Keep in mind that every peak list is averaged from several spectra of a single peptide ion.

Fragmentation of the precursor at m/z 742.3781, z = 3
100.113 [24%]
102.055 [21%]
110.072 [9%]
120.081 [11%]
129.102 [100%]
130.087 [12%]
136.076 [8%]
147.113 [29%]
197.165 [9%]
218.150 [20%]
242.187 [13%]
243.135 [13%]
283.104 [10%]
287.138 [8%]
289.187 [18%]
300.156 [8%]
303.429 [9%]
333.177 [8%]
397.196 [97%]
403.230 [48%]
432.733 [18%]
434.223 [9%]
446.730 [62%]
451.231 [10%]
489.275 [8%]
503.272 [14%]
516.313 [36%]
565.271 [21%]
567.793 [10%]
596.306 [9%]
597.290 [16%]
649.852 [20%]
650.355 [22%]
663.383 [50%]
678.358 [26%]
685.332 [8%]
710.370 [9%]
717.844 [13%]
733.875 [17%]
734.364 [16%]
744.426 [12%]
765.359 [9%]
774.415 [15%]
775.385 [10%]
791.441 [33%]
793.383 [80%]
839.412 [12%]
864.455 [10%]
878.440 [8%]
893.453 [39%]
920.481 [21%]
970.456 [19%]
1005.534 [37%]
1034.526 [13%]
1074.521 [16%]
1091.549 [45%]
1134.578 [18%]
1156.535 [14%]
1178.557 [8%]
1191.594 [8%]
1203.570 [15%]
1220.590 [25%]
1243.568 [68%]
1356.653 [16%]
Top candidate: LGEH[+14.0157]NIDVLEGNEQFINAAK (confidence 0.99)
Modified residues: methylation on H4 | Explained intensity: 68% | Bonds covered: 17 of 19
Fragment assignments: 102.055 [imm(E)], 110.072 [imm(H)], 120.081 [imm(F)], 129.102 [y1-H2O], 130.087 [y1-NH3], 147.113 [y1], 218.150 [y2], 243.135 [internal LE], 289.187 [y3], 300.156 [b3], 397.196 [b7++], 403.230 [y4], 446.730 [b8++], 451.231 [b4], 503.272 [b9++], 516.313 [y5], 565.271 [b5], 567.793 [b10++], 596.306 [b11++], 650.355 [a6], 663.383 [y6], 678.358 [b6], 717.844 [b13++], 791.441 [y7], 793.383 [b7], 920.481 [y8], 1005.534 [b9], 1034.526 [y9], 1074.521 [y10-NH3], 1091.549 [y10], 1134.578 [b10], 1191.594 [b11], 1203.570 [y11-NH3], 1220.590 [y11]

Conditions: The analysed material came from Escherichia coli. Fragmentation: HCD.